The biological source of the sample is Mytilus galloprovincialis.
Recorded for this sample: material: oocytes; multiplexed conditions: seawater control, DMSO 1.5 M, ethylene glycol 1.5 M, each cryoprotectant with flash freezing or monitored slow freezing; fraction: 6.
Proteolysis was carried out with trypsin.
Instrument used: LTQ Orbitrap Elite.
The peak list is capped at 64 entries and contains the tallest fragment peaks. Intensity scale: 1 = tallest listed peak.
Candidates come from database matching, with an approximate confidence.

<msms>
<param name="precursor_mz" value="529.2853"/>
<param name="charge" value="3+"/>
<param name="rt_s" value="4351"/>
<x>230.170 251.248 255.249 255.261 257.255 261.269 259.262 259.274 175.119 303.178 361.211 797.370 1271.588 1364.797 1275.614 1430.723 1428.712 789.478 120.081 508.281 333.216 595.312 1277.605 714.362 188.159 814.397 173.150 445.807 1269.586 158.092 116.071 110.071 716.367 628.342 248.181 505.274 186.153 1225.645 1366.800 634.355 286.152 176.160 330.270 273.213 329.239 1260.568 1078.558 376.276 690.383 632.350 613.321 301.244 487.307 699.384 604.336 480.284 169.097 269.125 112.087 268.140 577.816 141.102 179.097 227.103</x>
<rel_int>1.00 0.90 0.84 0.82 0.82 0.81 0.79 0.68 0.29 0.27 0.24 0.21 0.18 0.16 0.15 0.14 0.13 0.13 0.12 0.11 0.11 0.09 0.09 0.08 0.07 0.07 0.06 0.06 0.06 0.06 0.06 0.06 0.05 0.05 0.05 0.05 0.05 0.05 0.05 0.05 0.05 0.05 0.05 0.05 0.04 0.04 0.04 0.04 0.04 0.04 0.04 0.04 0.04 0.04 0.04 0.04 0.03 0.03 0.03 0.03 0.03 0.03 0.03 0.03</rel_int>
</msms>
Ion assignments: {"y_1": 175.119, "y_2": 303.178, "y_4": 789.478, "y_8": 1225.645, "y_8²⁺": 613.321, "b_1": 361.211, "b_2": 508.281, "b_3": 595.312, "b_5": 797.370, "b_6²⁺": 577.816, "y_1-NH3": 158.092, "y_2-NH3": 286.152, "a_1": 333.216, "a_2": 480.284, "Imm-R-NH3": 112.087, "Imm-F": 120.081, "cleaved tag": 230.170}
Candidate peptides:
  [TMT6plex]-MFSSDK[TMT6plex]EQR: 0.99
Mods: a TMT 6/10/11-plex tag on the N-terminus and a TMT 6/10/11-plex tag on K6 | Theoretical neutral mass: 1584.8336 Da | Bond coverage: 7 of 8